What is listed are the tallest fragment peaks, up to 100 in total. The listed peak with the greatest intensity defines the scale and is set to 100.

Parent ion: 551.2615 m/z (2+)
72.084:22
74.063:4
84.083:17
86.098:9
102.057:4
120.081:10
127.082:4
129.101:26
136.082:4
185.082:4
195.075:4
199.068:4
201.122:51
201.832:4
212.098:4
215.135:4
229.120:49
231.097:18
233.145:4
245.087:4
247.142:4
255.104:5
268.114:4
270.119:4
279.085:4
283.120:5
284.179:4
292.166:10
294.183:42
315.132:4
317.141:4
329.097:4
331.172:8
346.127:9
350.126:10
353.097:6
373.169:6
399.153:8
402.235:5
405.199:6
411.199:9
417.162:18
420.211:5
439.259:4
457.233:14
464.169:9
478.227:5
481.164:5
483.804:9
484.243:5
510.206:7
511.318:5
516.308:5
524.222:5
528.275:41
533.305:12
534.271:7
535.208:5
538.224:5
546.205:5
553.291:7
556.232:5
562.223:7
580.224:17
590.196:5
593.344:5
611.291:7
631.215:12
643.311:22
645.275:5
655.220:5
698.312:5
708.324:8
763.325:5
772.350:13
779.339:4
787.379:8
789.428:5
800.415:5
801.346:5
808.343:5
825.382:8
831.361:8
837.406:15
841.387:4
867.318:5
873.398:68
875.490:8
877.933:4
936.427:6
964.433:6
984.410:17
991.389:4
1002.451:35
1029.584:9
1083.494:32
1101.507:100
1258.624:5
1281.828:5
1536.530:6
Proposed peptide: VETEDAYKF, very high
Mods: none | Elemental formula: C50H72N10O18 | Calculated monoisotopic mass: 1100.5026 Da | Share of listed intensity explained: 44% | Backbone bonds with an ion: 8 of 8 | Protein's organism: Homo sapiens | Neutral mass: 1100.508 Da
Peaks accounted for: 294.183 = y2 | 528.275 = y4 | 643.311 = y5 | 772.350 = y6 | 873.398 = y7 | 1002.451 = y8 | 229.120 = b2 | 645.275 = b6 | 808.343 = b7 | 936.427 = b8 | 556.232 = b5-H2O | 201.122 = a2 | 1101.507 = precursor | 346.127 = int TED | 417.162 = int TEDA | 120.081 = imm F

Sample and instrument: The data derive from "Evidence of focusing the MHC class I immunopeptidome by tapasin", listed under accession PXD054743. Species sampled: Homo sapiens. Sample conditions: strain: LCL 721.220; material: B-lymphoblast cell line; genotype: HLA-B*44:05 with tapasin; extract: MHC class I immunoaffinity purified peptides, acid eluted; fraction: 4. These are peptides measured without any protease digest. Acquisition was done on TripleTOF 5600.